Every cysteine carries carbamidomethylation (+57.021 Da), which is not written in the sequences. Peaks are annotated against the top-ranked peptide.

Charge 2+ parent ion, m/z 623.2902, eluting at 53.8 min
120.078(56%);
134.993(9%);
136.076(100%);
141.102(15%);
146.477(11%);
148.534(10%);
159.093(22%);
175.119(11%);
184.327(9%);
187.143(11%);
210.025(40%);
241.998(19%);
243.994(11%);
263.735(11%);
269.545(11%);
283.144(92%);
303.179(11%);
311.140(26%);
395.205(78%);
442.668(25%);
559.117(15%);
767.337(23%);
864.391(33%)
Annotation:
175.119,y1 +R
395.205,y3 +GY
767.337,y6 +AWD
864.391,y7 +P
311.140,b2 +FY
283.144,a2
120.078,imm(F)
136.076,imm(Y)
159.093,imm(W)
Rank 1: FYAPAWDGYR, probability 99%
Chemical formula: C61H76N14O15; Explained intensity: 68%; Cleavages seen: 5 of 9; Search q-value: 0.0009; Precursor neutral mass: 1244.566 Da

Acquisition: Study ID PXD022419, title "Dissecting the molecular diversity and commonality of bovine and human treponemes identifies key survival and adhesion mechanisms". For digestion, trypsin was used. Spectra were acquired on Q Exactive.